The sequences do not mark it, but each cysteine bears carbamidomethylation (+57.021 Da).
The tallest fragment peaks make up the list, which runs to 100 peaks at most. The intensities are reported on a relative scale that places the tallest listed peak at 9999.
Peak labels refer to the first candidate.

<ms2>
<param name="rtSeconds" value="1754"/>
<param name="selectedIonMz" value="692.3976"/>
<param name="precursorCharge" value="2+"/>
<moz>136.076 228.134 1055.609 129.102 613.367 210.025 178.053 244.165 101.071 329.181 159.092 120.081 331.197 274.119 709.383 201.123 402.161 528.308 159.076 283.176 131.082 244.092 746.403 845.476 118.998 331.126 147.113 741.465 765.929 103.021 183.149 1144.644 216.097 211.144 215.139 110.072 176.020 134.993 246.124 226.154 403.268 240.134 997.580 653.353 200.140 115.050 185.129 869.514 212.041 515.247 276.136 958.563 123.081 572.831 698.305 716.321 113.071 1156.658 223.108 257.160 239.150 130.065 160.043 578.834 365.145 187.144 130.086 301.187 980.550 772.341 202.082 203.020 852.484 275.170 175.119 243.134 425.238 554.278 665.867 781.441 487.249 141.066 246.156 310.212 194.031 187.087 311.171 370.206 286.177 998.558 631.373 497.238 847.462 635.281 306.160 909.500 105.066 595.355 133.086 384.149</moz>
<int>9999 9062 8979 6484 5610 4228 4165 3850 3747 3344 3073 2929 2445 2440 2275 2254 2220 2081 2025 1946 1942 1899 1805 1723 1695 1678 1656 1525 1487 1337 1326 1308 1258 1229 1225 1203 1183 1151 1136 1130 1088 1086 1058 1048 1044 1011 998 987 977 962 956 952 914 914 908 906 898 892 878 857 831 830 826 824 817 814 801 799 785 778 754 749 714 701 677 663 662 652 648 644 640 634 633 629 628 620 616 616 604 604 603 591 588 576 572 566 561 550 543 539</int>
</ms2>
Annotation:
m/z 101.071: Imm-Q
m/z 115.050: b1
m/z 129.102: y1-H2O
m/z 130.086: y1-NH3
m/z 147.113: y1
m/z 200.140: a2
m/z 228.134: b2
m/z 257.160: y2-H2O
m/z 275.170: y2
m/z 301.187: a3
m/z 310.212: int(PLV)
m/z 311.171: b3-H2O
m/z 329.181: b3
m/z 403.268: y3
m/z 425.238: int(PLVD)
m/z 528.308: y9++
m/z 578.834: y10++
m/z 613.367: y5-H2O
m/z 631.373: y5
m/z 653.353: int(PLVDEV)
m/z 746.403: y6
m/z 845.476: y7
m/z 958.563: y8
m/z 1055.609: y9
m/z 1156.658: y10
Possible identities:
- [Carbamyl]-ALTPLVDEVKQK (leaning)

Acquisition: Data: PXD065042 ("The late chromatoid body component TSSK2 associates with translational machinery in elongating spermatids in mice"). Taxon: Mus musculus. The sample: strain: C57BL/6; material: testis lysate; treatment: anti-TSSK2 immunoprecipitation; extract: co-immunoprecipitation on Protein G beads. Digestion enzyme: trypsin. The instrument in this experiment was Q Exactive HF; ions were fragmented by HCD.